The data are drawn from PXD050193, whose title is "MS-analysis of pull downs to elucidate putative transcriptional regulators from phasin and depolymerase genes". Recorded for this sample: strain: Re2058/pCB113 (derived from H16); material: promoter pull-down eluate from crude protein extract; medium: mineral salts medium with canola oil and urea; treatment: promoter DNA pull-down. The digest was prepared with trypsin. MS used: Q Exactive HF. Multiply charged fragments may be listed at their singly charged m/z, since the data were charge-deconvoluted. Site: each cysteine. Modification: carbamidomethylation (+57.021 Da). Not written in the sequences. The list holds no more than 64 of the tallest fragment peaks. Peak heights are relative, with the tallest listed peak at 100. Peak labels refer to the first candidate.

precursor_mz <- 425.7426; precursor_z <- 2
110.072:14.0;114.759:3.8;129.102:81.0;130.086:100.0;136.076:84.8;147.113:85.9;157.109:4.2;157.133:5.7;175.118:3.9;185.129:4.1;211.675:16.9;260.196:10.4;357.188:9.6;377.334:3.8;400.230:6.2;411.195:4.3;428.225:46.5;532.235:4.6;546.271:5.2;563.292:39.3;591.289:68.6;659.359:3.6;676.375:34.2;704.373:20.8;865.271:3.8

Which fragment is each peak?
147.113: y1, 260.196: y2, 357.188: b3, 428.225: b4, 591.289: b5, 704.373: b6, 129.102: y1-18, 130.086: y1-17, 411.195: b4-17, 400.230: a4, 563.292: a5, 676.375: a6, 136.076: imm(Y)

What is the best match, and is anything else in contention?
RAEAYLK
ID confidence: 0.95

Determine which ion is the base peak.
The peak at m/z 130.086 is y1-17: the last residue (K), charge 1+ after loss of ammonia.